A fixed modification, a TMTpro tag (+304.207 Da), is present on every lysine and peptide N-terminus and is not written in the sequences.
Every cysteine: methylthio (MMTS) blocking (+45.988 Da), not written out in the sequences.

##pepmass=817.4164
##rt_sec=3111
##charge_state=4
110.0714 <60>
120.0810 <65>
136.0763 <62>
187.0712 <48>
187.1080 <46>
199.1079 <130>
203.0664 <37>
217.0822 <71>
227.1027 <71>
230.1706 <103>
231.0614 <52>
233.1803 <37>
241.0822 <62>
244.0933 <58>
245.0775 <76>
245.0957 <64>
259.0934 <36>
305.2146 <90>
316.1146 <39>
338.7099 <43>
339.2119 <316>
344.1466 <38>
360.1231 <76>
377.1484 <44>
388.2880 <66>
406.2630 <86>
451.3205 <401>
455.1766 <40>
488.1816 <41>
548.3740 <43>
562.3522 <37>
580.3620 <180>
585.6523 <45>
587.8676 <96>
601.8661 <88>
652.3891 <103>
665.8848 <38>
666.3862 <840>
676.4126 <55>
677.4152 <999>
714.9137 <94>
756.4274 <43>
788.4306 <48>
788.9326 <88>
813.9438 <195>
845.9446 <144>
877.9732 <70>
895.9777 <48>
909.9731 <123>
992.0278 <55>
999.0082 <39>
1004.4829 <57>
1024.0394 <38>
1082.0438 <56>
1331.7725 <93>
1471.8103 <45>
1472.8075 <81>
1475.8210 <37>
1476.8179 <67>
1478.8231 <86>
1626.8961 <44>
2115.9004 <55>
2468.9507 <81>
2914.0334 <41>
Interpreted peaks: 677.4152 y3, 666.3862 b9++, 451.3205 y1, 339.2119 y3++, 580.3620 y2, 845.9446 b12++, 199.1079 int EP-CO, 909.9731 b13++, 714.9137 b10++, 1331.7725 b9, 305.2146 tag ion, 788.9326 b11++ iso1, 601.8661 b8++, 406.2630 b1, 245.0775 int DE, 360.1231 int PM[Oxidation]D, 227.1027 int EP, 217.0822 int DE-CO, 120.0810 imm(F), 245.0957 int PM[Oxidation], 241.0822 int EE-H2O, 244.0933 int DQ, 231.0614 int DD, 187.0712 int EG, 788.4306 b11++, 488.1816 int PM[Oxidation]DQ, 316.1146 int EEG, 344.1466 int LDD, 562.3522 y2-H2O, 203.0664 int DD-CO, 259.0934 int EE
Suggested sequence: TFPRPVTVEPM[Oxidation]DQLDDEEGLPEK
Estimated probability: 99%
Formula: C131[13C]14H230N30[15N]4O48S
Error: -9.4 ppm
Share of listed intensity explained: 69%
Bonds covered: 10 of 22
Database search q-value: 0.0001
Protein: Non-POU domain-containing octamer-binding protein (NONO, Q15233)
Precursor neutral mass: 3265.636 Da

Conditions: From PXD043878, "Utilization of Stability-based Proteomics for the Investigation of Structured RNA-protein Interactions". Sample origin: Homo sapiens. Recorded for this sample: strain: LNCaP; material: nuclear lysate. Digestion protease: trypsin. Acquisition: HCD on Orbitrap Exploris 480.